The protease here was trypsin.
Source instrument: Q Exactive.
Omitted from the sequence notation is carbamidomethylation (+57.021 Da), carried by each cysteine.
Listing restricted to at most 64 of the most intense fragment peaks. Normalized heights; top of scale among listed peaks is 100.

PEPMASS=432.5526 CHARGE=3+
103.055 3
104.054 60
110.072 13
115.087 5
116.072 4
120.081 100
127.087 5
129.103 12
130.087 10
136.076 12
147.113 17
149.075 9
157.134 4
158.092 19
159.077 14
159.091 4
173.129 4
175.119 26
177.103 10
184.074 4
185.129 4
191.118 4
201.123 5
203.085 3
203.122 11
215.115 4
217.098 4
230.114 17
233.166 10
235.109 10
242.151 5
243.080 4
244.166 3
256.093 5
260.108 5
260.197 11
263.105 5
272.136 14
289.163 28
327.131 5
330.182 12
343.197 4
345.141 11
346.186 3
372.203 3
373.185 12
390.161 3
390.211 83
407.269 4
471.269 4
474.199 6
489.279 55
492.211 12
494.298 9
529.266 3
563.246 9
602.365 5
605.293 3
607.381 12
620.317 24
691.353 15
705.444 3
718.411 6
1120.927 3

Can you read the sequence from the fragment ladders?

Neutral mass 1294.636 Da (precursor m/z 432.5526, 3+).

For the y series, read from the C-terminus and start from water plus a proton (19.018):
y1 175.119: +156.101 = R
y(n) 289.163: +114.044 = possibly N, or G + G
y(n) 390.211: +101.048 = T
y(n) 489.279: +99.068 = V
y(n) 620.317: +131.038 = M
y(n) 691.353: +71.036 = A
Interval from the last y ion to the full peptide (MH+): 604.29 = an open gap

For the b series, read from the N-terminus and start from a proton (1.007):
b2 263.105: +262.098 = perhaps D + F, or M + M (order unknown)
b(n) 492.211: +229.106 = perhaps Q + T (order unknown)
b(n) 605.293: +113.082 = L/I

From these steps alone: <gap 262.098><gap 229.106>LAMVT<gap 114.044>R. Leu and Ile weigh the same, so both are written L.

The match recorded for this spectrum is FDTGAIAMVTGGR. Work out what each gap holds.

- FD: calculated 262.095, observed 262.098
- TGA: calculated 229.106, observed 229.106
- GG: calculated 114.043, observed 114.044
Total: 1294.634 Da calculated, 1294.636 Da from the precursor.

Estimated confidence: 0.99
Matched peaks: imm. M at 104.054, imm. F at 120.081, AI-CO internal at 157.134, y1-NH3 at 158.092, TG internal at 159.077, VT-CO internal at 173.129, y1 at 175.119, AI internal at 185.129, VT internal at 201.123, AM internal at 203.085, y2-NH3 at 215.115, TGA internal at 230.114, a2 at 235.109, GAI internal at 242.151, b2 at 263.105, y3-NH3 at 272.136, y3 at 289.163, TGAI internal at 343.197, DTGA internal at 345.141, y7²⁺ at 346.186, y4-H2O at 372.203, y4-NH3 at 373.185, y4 at 390.211, y5-H2O at 471.269, b5-H2O at 474.199, y5 at 489.279, b5 at 492.211, b6 at 605.293, y6 at 620.317, y7 at 691.353